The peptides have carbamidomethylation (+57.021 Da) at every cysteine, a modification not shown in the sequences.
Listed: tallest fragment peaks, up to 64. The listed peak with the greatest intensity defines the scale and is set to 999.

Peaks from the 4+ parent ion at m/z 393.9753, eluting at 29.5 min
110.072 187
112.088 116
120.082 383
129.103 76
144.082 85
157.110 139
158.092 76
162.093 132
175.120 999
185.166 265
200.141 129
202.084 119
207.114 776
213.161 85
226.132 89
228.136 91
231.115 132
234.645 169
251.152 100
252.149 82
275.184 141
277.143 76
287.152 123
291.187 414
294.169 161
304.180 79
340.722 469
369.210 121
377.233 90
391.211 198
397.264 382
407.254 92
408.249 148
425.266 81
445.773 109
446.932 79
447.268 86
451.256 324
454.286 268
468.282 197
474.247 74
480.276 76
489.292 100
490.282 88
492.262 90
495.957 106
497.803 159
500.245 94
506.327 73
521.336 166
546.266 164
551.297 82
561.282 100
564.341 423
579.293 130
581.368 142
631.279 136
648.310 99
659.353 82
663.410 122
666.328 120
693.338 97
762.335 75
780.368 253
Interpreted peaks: 175.120 y1 +R, 468.282 y3 +HR, 234.645 y3²⁺, 581.368 y4 +I, 291.187 y4²⁺, 340.722 y5²⁺ +V, 397.264 y6²⁺ +L, 454.286 y7²⁺ +N, 497.803 y8²⁺ +S, 446.932 y11³⁺ +RTS, 495.957 y12³⁺ +F, 391.211 b3 +SFR, 492.262 b4 +T, 579.293 b5 +S, 666.328 b6 +S, 780.368 b7 +N, 157.110 y1-H2O, 158.092 y1-NH3, 451.256 y3-NH3, 226.132 y3-NH3²⁺, 564.341 y4-NH3, 663.410 y5-NH3, 445.773 y7-NH3²⁺, 489.292 y8-NH3²⁺, 474.247 b4-H2O, 561.282 b5-H2O, 648.310 b6-H2O, 207.114 a2, 551.297 a5, 185.166 int(LV-CO), 200.141 int(NL-CO), 202.084 int(SN), 213.161 int(LV), 228.136 int(NL), 251.152 int(IH), 294.169 int(HR), 304.180 int(FR), 407.254 int(IHR), 506.327 int(VIHR), 110.072 imm H, 112.088 imm R-NH3, 120.082 imm F, 447.268 y11³⁺ iso1
Potential peptides:
1. SFRTSSNLVIHRR: 99%
Modifications: none
Chemical formula: C67H113N25O19
Calculated monoisotopic mass: 1571.8645 Da
Precursor mass error: +4.8 ppm
Intensity explained: 79%
Species: Homo sapiens
Stretches of unproven order: H11-R12

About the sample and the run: The sample was taken from Homo sapiens. Proteins were digested with trypsin. The fragments were produced by HCD.